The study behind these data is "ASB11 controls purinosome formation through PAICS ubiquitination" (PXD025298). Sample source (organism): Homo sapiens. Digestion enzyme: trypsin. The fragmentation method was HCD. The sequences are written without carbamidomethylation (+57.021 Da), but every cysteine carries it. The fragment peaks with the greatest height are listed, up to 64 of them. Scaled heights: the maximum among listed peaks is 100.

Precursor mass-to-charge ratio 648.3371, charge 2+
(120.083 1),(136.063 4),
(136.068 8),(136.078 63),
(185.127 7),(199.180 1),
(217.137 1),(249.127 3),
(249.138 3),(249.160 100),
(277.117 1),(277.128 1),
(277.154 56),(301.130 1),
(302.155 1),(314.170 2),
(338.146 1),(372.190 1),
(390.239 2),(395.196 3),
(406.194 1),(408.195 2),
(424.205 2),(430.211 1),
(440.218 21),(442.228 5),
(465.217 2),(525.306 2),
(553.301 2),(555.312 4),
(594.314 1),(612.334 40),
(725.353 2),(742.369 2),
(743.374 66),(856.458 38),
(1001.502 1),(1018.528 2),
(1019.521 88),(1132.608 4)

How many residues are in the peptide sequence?
Peptide length = 10 residues.

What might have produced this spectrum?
{"YIYIMGIQER(+10.01)": 0.99}

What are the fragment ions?
mz,ion
249.160,a2
1019.521,y8
743.374,y6
136.078,immonium Y
277.154,b2
612.334,y5
856.458,y7
440.218,b3
185.127,y1
442.228,y3
1132.608,y9
555.312,y4
408.195,int(YIM)
553.301,b4
525.306,a4
390.239,int(IYI)
314.170,y2
465.217,int(YIMG)
1001.502,y8-H2O
302.155,int(IMG)
430.211,int(MGIQ)
372.190,y6²⁺

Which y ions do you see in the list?
y1, y2, y3, y4, y5, y6, y7, y8 and y9.